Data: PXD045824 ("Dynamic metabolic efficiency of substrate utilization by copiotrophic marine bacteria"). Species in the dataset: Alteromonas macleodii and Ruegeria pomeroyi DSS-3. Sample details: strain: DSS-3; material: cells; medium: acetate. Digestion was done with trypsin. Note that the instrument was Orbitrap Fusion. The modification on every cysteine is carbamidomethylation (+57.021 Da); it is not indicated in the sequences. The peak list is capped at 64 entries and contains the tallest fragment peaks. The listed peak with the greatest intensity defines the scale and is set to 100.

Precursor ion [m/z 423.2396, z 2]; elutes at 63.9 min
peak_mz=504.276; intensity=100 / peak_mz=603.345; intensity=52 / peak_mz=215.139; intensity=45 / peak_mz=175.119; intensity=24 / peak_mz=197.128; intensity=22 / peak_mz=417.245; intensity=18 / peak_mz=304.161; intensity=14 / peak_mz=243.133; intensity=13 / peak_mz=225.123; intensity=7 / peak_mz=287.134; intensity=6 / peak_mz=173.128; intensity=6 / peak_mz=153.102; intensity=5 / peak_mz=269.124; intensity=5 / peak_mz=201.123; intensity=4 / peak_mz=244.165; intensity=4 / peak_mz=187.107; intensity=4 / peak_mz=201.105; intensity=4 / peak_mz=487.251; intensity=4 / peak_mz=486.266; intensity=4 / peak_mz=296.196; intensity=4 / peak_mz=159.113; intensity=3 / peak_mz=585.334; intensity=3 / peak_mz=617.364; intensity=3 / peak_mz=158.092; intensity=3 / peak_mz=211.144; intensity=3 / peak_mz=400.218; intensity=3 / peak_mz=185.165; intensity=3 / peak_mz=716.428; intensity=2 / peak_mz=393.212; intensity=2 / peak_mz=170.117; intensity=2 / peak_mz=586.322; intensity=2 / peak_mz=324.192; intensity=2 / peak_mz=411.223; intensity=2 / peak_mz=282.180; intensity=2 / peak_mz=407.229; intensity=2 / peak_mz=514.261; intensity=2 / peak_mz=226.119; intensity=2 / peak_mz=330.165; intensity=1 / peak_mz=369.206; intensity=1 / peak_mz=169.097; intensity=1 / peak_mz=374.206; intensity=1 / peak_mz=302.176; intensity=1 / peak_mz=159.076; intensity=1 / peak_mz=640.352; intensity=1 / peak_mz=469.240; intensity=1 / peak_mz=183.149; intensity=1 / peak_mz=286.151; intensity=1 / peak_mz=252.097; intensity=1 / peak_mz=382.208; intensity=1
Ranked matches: {"ELVSLER": "99%"}
Mods: none; Molecular formula: C36H64N10O13; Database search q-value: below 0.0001; Source protein: Cytochrome c domain-containing protein (SPOA0039, Q5LLJ8); Location: 341-347; Neutral mass: 844.465 Da
Identified fragments: 175.119: y(1), 304.161: y(2), 417.245: y(3), 504.276: y(4), 603.345: y(5), 302.176: y(5)^2+, 716.428: y(6), 243.133: b(2), 158.092: y(1)-NH3, 286.151: y(2)-H2O, 287.134: y(2)-NH3, 400.218: y(3)-NH3, 486.266: y(4)-H2O, 487.251: y(4)-NH3, 585.334: y(5)-H2O, 586.322: y(5)-NH3, 225.123: b(2)-H2O, 324.192: b(3)-H2O, 411.223: b(4)-H2O, 215.139: a(2), 159.113: int(VS-CO), 169.097: int(VS-H2O), 173.128: int(SL-CO), 187.107: int(VS), 201.123: int(SL), 330.165: int(SLE)